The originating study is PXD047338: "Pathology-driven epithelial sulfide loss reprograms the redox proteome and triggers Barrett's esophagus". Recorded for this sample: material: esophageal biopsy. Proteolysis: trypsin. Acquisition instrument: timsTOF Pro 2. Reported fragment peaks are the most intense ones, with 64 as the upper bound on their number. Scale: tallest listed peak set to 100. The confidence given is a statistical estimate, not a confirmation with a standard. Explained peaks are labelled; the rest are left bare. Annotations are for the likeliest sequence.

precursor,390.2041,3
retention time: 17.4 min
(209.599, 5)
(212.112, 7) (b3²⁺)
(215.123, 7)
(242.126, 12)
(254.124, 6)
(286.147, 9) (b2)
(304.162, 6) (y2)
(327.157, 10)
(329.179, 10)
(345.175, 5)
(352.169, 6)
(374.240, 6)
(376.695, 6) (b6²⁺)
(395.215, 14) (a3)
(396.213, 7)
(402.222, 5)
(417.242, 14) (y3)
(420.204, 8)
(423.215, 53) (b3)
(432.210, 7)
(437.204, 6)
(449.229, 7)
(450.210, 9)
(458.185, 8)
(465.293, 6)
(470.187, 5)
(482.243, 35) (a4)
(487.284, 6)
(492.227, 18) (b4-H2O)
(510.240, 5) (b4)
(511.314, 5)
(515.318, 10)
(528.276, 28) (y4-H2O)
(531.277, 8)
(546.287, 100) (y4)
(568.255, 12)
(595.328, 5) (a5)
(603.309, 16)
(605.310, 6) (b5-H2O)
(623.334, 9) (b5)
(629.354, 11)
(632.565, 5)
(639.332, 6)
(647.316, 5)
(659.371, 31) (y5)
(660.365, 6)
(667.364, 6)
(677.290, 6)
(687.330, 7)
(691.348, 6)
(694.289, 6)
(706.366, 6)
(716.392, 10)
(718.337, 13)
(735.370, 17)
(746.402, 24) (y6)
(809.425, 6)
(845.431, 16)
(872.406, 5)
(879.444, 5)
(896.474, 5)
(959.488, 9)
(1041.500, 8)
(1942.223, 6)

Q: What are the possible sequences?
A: REHSLELER
How sure: 99%

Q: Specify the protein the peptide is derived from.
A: BICD family-like cargo adapter 2 (BICDL2, A1A5D9), residues 249 to 257.

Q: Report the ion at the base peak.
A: The identity of the m/z 546.287 peak is y4: the last 4 residues (ELER), charge 1+.

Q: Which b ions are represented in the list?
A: b2, b3, b4, b5 and b6.